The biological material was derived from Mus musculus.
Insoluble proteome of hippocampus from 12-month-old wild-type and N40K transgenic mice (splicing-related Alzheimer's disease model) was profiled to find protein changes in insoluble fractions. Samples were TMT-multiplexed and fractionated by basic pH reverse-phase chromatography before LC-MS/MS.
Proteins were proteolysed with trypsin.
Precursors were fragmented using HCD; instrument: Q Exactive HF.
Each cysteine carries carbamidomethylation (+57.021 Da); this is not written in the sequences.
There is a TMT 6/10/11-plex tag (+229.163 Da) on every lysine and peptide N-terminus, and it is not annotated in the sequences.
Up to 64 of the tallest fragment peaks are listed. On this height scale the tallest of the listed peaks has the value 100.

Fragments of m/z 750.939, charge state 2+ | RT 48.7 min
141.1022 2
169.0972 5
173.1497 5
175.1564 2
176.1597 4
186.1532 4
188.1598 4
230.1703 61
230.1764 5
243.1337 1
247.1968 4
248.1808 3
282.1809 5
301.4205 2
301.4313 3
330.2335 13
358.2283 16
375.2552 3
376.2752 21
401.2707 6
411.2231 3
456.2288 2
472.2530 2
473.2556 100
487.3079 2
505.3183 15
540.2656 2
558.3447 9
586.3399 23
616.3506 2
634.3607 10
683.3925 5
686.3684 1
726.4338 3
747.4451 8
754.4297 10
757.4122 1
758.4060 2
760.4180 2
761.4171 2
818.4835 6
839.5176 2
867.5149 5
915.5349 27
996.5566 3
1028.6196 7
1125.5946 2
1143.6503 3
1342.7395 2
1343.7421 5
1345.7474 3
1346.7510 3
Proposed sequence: QDLPALEEK
Certainty: 99%
PTMs: only the fixed ones
Molecular formula: C61[13C]8H115N13[15N]2O21
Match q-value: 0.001
From protein: Heat shock 70 kDa protein 4 (Hspa4, Q61316)
Location: 186-194
Species: Mus musculus
Measured neutral mass: 1499.863 Da
Stretches of unproven order: none
Assignments: 376.28: y1 | 505.32: y2 | 634.36: y3 | 747.45: y4 | 818.48: y5 | 915.53: y6 | 1028.62: y7 | 1143.65: y8 | 358.23: b1 | 473.26: b2 | 586.34: b3 | 683.39: b4 | 754.43: b5 | 867.51: b6 | 996.56: b7 | 1125.59: b8 | 487.31: y2-H2O | 616.35: y3-H2O | 456.23: b2-NH3 | 330.23: a1 | 558.34: a3 | 726.43: a5 | 839.52: a6 | 141.10: internal PA-CO | 169.10: internal PA | 243.13: internal LE | 282.18: internal LPA | 411.22: internal PALE | 540.27: internal PALEE | 230.17: cleaved tag